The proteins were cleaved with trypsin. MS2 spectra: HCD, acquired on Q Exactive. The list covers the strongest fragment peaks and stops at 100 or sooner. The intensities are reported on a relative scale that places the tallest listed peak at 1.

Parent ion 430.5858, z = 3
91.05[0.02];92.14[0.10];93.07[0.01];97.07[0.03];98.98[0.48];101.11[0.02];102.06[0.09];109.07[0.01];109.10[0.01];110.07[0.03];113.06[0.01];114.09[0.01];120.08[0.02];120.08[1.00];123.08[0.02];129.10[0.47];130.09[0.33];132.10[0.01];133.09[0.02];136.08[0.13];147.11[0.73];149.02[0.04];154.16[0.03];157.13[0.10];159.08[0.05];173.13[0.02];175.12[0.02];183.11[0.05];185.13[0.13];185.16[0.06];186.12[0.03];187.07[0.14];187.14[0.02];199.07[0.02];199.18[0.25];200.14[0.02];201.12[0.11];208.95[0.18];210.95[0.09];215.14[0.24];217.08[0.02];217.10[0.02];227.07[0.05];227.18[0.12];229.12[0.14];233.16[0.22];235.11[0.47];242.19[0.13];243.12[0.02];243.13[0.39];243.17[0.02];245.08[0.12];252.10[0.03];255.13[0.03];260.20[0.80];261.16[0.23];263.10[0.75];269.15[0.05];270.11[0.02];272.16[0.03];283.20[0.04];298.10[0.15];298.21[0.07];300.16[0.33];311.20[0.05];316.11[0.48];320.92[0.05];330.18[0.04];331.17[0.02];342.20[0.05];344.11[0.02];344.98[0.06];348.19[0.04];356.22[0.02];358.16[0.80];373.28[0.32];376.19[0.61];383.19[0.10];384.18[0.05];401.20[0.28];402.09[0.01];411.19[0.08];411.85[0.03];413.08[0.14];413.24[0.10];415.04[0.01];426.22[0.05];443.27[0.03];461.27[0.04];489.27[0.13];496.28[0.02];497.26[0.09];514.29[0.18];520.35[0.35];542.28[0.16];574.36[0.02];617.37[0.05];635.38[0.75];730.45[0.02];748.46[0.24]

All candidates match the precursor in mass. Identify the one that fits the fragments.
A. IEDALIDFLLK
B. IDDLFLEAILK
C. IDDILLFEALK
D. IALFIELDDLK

Pick A, IEDALIDFLLK. Matched b and y ions: 10 for A, 5 for B, 3 for C and 4 for D.

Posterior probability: 99%
Ions assigned:
m/z 101.11: imm K
m/z 102.06: imm E
m/z 120.08: imm F
m/z 129.10: y1-H2O
m/z 130.09: y1-NH3
m/z 147.11: y1
m/z 157.13: int(AL-CO)
m/z 159.08: int(DA-CO)
m/z 185.13: int(AL)
m/z 187.07: int(DA)
m/z 187.14: y3++
m/z 199.18: int(LI-CO)
m/z 201.12: int(ID-CO)
m/z 215.14: a2
m/z 217.08: int(ED-CO)
m/z 227.07: int(ED-H2O)
m/z 227.18: int(LI)
m/z 229.12: int(ID)
m/z 233.16: int(FL-CO)
m/z 235.11: int(DF-CO)
m/z 242.19: y2-H2O
m/z 243.13: b2
m/z 243.17: y2-NH3
m/z 245.08: int(ED)
m/z 260.20: y2
m/z 261.16: int(FL)
m/z 263.10: int(DF)
m/z 298.10: int(EDA-H2O)
m/z 298.21: int(ALI)
m/z 300.16: int(DAL)
m/z 316.11: int(EDA)
m/z 342.20: int(LID)
m/z 358.16: b3
m/z 373.28: y3
m/z 376.19: int(IDF)
m/z 411.19: b4-H2O
m/z 413.24: int(DALI)
m/z 489.27: int(LIDF)
m/z 514.29: a5
m/z 520.35: y4
m/z 542.28: b5
m/z 617.37: y5-H2O
m/z 635.38: y5
m/z 730.45: y6-H2O
m/z 748.46: y6